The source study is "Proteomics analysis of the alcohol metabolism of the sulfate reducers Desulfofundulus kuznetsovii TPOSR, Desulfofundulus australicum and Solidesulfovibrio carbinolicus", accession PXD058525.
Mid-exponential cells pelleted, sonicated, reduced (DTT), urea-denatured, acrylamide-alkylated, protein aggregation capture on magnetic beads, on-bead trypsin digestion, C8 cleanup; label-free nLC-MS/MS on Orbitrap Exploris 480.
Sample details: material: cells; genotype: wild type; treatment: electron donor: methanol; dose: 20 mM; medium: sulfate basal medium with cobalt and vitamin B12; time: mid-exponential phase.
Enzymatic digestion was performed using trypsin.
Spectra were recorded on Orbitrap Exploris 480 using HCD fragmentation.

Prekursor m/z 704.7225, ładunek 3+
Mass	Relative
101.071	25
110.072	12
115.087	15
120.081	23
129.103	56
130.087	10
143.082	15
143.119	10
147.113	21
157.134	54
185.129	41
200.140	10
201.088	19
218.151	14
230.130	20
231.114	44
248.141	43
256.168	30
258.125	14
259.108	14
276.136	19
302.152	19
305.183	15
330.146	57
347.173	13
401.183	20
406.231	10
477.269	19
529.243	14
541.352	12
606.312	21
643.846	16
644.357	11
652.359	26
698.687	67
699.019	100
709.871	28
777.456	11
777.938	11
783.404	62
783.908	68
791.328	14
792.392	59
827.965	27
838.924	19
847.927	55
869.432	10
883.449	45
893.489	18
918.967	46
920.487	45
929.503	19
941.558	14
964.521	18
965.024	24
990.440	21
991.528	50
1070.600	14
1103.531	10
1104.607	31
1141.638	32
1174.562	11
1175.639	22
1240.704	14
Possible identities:
  ALAAMTEALVAEASKNPVLGR (probable)
Calculated monoisotopic mass: 2111.1409 Da
Bonds covered: 9 of 20
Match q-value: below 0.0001
Protein match: Hydrophobe/amphiphile efflux-1 family RND transporter (C3Y92_13040, A0A4P6HPS4)
Protein positions: 693-713
Residues whose order the peaks leave open: A1-L2, T6-L9, A13-N16, P17-R21
Annotation:
157.13 a2
920.49 y18-NH3^2
185.13 b2
1141.64 y11
256.17 b3
827.97 y16^2
965.02 y19^2 13C
964.52 y19^2
893.49 y17^2
1240.70 y12
941.56 y9
1070.60 y10
541.35 y5